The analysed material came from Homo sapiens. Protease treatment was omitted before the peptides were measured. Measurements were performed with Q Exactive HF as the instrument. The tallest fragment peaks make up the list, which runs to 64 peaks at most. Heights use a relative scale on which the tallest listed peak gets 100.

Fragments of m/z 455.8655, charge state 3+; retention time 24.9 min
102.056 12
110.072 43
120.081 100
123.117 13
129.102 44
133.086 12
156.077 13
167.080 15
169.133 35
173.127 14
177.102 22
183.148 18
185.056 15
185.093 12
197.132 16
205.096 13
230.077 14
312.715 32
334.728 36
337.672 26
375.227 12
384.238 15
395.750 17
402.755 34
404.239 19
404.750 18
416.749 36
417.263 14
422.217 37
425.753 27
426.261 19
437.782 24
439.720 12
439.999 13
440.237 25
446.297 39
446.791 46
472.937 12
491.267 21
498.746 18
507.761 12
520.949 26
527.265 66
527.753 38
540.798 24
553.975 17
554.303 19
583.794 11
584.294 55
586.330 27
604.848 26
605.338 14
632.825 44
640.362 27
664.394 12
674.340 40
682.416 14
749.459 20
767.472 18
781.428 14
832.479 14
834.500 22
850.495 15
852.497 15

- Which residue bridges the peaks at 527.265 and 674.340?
  For a gap of 147.075, the match is phenylalanine (F), with residue mass 147.068.

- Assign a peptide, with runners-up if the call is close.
  DNEEGFFSARGH (secure)

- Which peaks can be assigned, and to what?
  imm E at 102.06 | imm H at 110.07 | imm F at 120.08 | y1 at 156.08 | b2 at 230.08 | y6²⁺ at 337.67 | y8²⁺ at 439.72 | y4 at 440.24 | y5 at 527.27 | y6 at 674.34

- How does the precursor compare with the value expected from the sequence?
  +0.1 ppm, based on a calculated m/z of 455.8655.

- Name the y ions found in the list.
  y1, y4, y5, y6 and y8.

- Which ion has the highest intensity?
  The ion imm F accounts for m/z 120.081: the immonium ion of phenylalanine.

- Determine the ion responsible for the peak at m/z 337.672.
  The annotation at m/z 337.672 is y6²⁺, which stands for the last 6 residues (FSARGH), charge 2+.